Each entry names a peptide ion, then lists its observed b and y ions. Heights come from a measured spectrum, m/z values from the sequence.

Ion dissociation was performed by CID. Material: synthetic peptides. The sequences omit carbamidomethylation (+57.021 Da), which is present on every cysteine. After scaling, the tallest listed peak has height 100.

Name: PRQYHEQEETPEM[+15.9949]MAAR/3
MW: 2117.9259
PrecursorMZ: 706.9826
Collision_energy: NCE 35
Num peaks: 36
246.1561 1 y2
254.1611 5 b2
317.1932 2 y3
341.6746 4 b5^2
382.2197 3 b3
406.1959 12 b6^2
411.1859 23 y7^2
448.2337 2 y4
461.7097 7 y8^2
470.2252 32 b7^2
526.2310 4 y9^2
534.7465 22 b8^2
545.2831 8 b4
590.7523 8 y10^2
595.2690 10 y5
599.2678 57 b9^2
649.7916 41 b10^2
654.7816 7 y11^2
682.3420 29 b5
698.3180 100 b11^2
719.3029 1 y12^2
724.3116 3 y6
762.8393 3 b12^2
811.3846 9 b6
821.3644 61 y7
869.3640 4 y14^2
901.8773 2 b14^2
922.4121 16 y8
933.3932 3 y15^2
937.3958 5 b15^2
939.4431 5 b7
972.9144 2 b16^2
1051.4547 9 y9
1180.4973 6 y10
1197.5283 2 b9
1298.5760 4 b10

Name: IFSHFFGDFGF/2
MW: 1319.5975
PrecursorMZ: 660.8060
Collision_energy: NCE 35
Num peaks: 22
223.1077 26 y2
261.1598 11 b2
348.1918 7 b3
370.1761 22 y3
390.1974 11 b6^2
476.2216 6 b8^2
485.2507 9 b4
487.2138 3 y8^2
542.2245 22 y5
549.7558 21 b9^2
578.2665 100 b10^2
604.2640 17 y10^2
632.3191 50 b5
689.2930 12 y6
779.3875 36 b6
836.4090 16 b7
951.4359 52 b8
973.4203 3 y8
1060.4523 22 y9
1098.5044 66 b9
1155.5258 44 b10
1207.5208 2 y10

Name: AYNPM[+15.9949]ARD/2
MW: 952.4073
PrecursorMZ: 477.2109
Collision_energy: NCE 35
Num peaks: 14
235.1077 26 b2
290.1459 2 y2
303.1392 5 y5^2
349.1506 32 b3
360.1607 52 y6^2
361.1830 2 y3
410.6922 18 b7^2
441.6924 5 y7^2
446.2034 3 b4
593.2388 1 b5
605.2712 100 y5
664.2759 1 b6
719.3141 56 y6
820.3770 1 b7

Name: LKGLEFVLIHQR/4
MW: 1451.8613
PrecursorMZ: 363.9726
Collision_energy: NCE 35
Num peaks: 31
175.1190 1 y1
185.1117 4 y4^3
206.6496 2 b4^2
220.6219 6 y3^2
222.8064 1 y5^3
242.1863 3 b2
255.8292 8 y6^3
271.1708 42 b5^2
277.1639 14 y4^2
299.2078 2 b3
303.1775 5 y2
304.8520 57 y7^3
333.7059 77 y5^2
344.7050 16 b6^2
347.8662 2 y8^3
383.2401 60 y6^2
384.2376 35 b10^3
385.5609 2 y9^3
394.2393 5 b7^2
404.5680 2 y10^3
412.2918 5 b4
440.2365 10 y3
447.2664 54 y11^3
456.7743 100 y7^2
521.2957 6 y8^2
541.3344 14 b5
553.3205 6 y4
575.8528 1 b10^2
666.4045 4 y5
670.3959 1 y11^2
688.4028 6 b6

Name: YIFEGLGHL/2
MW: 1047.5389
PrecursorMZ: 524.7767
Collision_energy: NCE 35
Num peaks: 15
248.6475 50 y5^2
277.1547 33 b2
326.1823 6 y3
386.7030 6 y7^2
424.2231 6 b3
439.2664 3 y4
459.2294 11 b8^2
496.2878 20 y5
553.2657 7 b4
610.2871 1 b5
625.3304 10 y6
723.3712 4 b6
772.3988 100 y7
885.4828 2 y8
917.4516 4 b8

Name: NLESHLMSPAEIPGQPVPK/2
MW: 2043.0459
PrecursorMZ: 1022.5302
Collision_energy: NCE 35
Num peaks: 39
440.2867 13 y4
444.2089 1 b4
518.2953 1 y10^2
568.3453 1 y5
581.2678 10 b5
605.2820 2 b11^2
625.3668 4 y6
675.8579 4 y13^2
694.3519 41 b6
722.4196 100 y7
732.4000 2 y14^2
738.8612 1 b14^2
800.9294 14 y15^2
802.8905 2 b15^2
825.3923 37 b7
835.5036 29 y8
844.4454 12 y16^2
851.4169 4 b16^2
900.9511 6 b17^2
908.9667 6 y17^2
912.4244 45 b8
949.4775 3 b18^2
964.5462 7 y9
965.5088 7 y18^2
1009.4772 1 b9
1035.5834 3 y10
1080.5143 5 b10
1132.6361 81 y11
1209.5569 23 b11
1219.6681 64 y12
1322.6409 83 b12
1350.7086 60 y13
1419.6937 2 b13
1463.7926 18 y14
1476.7151 1 b14
1600.8516 3 y15
1604.7737 20 b15
1687.8835 2 y16
1800.8949 15 b17

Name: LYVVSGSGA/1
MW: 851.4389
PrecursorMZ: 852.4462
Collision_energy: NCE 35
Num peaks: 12
277.1547 7 b2
291.1299 4 y4
376.2231 26 b3
378.1619 31 y5
475.2915 30 b4
477.2303 67 y6
562.3235 31 b5
576.2988 32 y7
619.3450 42 b6
706.3770 100 b7
739.3621 2 y8
763.3985 70 b8

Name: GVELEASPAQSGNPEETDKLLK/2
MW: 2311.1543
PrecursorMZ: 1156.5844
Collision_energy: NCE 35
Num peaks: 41
373.2809 2 y3
501.3759 9 y4
528.2664 2 b5
599.3035 3 b6
616.4028 3 y5
686.3356 9 b7
717.4505 7 y6
765.3939 2 y14^2
783.3883 1 b8
813.9203 16 y15^2
846.4931 7 y7
854.4254 3 b9
857.4363 14 y16^2
892.9549 15 y17^2
957.4762 7 y18^2
970.4476 1 b19^2
975.5357 1 y8
982.4840 5 b10
1014.0182 19 y19^2
1026.9896 3 b20^2
1069.5160 10 b11
1072.5885 39 y9
1078.5396 10 y20^2
1083.5317 7 b21^2
1126.5375 7 b12
1128.0737 2 y21^2
1186.6313 6 y10
1240.5804 10 b13
1243.6528 20 y11
1330.6849 30 y12
1458.7434 6 y13
1466.6758 3 b15
1529.7805 6 y14
1595.7184 4 b16
1626.8334 100 y15
1696.7660 4 b17
1713.8654 28 y16
1784.9025 13 y17
1811.7930 8 b18
1913.9451 4 y18
1939.8879 3 b19

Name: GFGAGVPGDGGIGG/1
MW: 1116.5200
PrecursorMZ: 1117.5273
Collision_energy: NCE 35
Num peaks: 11
489.2456 2 b6
629.2889 100 y8
728.3574 3 y9
758.3468 3 b9
785.3788 3 y10
815.3682 2 b10
856.4159 2 y11
872.3897 3 b11
913.4374 8 y12
985.4738 25 b12
1042.4952 19 b13

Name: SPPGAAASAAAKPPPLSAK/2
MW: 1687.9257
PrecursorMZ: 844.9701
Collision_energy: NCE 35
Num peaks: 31
305.1819 2 y3
410.2034 2 b5
481.2405 4 b6
515.3188 4 y5
552.2776 8 b7
604.8535 2 y13^2
612.3715 7 y6
639.3097 4 b8
640.3721 3 y14^2
675.8906 2 y15^2
692.8828 12 b16^2
709.4243 100 y7
710.3468 49 b9
736.3988 2 b17^2
752.9277 27 y17^2
771.9174 5 b18^2
781.3839 19 b10
801.4541 17 y18^2
837.5193 11 y8
852.4210 20 b11
908.5564 15 y9
979.5935 17 y10
980.5160 48 b12
1050.6306 12 y11
1077.5687 3 b13
1137.6626 17 y12
1208.6997 11 y13
1279.7368 7 y14
1384.7583 4 b16
1407.7954 4 y16
1504.8481 11 y17